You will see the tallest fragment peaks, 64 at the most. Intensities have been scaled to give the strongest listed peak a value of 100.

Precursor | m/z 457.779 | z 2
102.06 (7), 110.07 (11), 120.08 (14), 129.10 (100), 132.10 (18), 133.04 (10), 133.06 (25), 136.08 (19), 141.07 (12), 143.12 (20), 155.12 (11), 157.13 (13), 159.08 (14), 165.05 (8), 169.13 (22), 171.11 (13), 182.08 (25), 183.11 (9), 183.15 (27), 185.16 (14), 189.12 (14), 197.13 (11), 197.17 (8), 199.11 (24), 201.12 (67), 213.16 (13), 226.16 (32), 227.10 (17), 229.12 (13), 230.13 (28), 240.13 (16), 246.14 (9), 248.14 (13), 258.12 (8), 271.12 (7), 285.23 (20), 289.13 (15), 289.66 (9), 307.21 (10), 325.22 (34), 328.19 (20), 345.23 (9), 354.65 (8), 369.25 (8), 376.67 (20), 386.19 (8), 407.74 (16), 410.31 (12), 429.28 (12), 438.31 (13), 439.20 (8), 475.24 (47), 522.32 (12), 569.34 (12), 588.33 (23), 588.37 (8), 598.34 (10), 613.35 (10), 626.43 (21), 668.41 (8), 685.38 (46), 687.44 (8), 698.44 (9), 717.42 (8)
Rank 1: KC[+57.0215]PKVIGI (prob. 85%); something else (prob. 15%)
Chemical formula: C41H75N11O10S | Calculated monoisotopic mass: 913.5419 Da | Matched intensity: 10% | Bonds covered: 5 of 7 | Cleavage: one end was not made by the enzyme | Residues whose order the peaks leave open: K1-C2, K4-V5
Identified fragments: 132.10 is y1 | 133.04 is Imm-C(cam) | 171.11 is y2-H2O | 189.12 is y2 | 271.12 is b2-H2O | 289.13 is b2 | 386.19 is b3 | 613.35 is b5 | 626.43 is y6

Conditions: Sample: Caenorhabditis elegans. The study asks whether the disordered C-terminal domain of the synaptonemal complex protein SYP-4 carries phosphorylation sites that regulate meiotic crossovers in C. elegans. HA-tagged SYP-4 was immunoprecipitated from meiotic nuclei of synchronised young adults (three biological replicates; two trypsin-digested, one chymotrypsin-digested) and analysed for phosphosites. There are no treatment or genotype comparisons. The sample: strain: syp-4::ha(ie29); gfp::cosa-1(meIs8); genotype: HA-tagged SYP-4, GFP-tagged COSA-1; material: meiotic nuclei from germline; time: young adult (48 hours after L1); medium: peptone-enriched nematode growth medium with E. coli OP50; treatment: bait: anti-HA antibody (SYP-4::HA); extract: anti-HA immunoprecipitation, in-gel digestion. Peptides were generated by digestion with chymotrypsin.